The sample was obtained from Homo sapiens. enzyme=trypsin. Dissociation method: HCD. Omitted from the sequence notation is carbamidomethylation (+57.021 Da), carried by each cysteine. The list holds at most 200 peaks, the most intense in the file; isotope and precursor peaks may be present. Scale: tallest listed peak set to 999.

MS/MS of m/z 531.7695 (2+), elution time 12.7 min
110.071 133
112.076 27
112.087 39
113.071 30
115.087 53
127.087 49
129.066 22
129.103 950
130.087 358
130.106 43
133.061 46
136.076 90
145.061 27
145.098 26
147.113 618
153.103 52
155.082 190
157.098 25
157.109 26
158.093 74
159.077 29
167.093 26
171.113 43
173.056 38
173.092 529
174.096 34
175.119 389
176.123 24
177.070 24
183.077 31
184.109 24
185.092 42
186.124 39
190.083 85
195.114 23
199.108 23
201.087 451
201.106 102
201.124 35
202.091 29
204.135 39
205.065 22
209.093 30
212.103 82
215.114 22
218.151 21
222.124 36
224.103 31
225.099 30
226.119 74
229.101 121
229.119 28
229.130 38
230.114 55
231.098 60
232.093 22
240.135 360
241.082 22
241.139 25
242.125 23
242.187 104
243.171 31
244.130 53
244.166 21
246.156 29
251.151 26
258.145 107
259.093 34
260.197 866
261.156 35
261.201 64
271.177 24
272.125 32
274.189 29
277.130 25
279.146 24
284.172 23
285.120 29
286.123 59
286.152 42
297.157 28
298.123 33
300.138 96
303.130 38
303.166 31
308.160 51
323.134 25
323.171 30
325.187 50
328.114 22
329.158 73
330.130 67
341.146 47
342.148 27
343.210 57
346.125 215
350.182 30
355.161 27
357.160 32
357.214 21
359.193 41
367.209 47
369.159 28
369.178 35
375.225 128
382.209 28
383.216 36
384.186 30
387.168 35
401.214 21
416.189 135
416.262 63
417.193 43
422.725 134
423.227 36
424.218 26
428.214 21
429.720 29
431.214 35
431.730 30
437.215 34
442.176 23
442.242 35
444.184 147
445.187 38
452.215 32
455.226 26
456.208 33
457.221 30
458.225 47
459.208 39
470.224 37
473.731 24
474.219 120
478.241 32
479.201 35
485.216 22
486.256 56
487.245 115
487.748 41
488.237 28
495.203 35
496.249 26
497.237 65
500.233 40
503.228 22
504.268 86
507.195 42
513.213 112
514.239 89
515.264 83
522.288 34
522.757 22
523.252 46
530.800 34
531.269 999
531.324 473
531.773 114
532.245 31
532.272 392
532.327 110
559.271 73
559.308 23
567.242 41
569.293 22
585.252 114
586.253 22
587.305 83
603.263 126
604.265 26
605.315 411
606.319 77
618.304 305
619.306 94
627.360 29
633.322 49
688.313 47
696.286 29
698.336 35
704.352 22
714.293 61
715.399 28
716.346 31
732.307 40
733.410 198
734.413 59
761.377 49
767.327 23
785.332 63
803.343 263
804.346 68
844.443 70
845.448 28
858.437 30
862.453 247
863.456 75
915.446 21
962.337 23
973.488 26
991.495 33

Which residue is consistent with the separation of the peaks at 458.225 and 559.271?
The spacing comes out at 101.046. That corresponds to threonine (T), residue mass 101.048.

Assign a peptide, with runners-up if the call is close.
AEEKTEDLK
Confidence: 99%

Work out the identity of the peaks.
y1 147.113
y2 260.197
y3 375.225
y4 504.268
y5 605.315
y6 733.410
y6^2+ 367.209
y7 862.453
y7^2+ 431.730
y8 991.495
y8^2+ 496.249
b2 201.087
b3 330.130
b4 458.225
b5 559.271
b6 688.313
b7 803.343
y1-18 129.103
y1-17 130.087
y2-18 242.187
y2-17 243.171
y3-18 357.214
y4-18 486.256
y4-17 487.245
y5-18 587.305
y6-18 715.399
y7-18 844.443
y7-18^2+ 422.725
y8-18 973.488
b2-18 183.077
b7-18 785.332
a2 173.092
parent-17^2+ 523.252
parent^2+ 531.773
internal DL-28 201.124
internal DL 229.119
internal TE 231.098
internal EK-18 240.135
internal EE-18 241.082
internal EK 258.145
internal EE 259.093
internal TED-18 328.114
internal TED 346.125
internal EKT 359.193
internal TEDL 459.208
internal KTED 474.219
internal EEKT 488.237
y1-18 iso1 130.106
a2 iso1 174.096
b2 iso1 202.091
internal EK-18 iso1 241.139
y2 iso1 261.201
y7-18^2+ iso1 423.227
y5 iso1 606.319
y6 iso1 734.413
b7 iso1 804.346
y7-18 iso1 845.448
y7 iso1 863.456
Likely interfering peptide: M[Oxidation]GPGATAGGAEK (2+, m/z 531.75): b2 205.065, y6 532.272, y7 633.322, y9 761.377, y10 858.437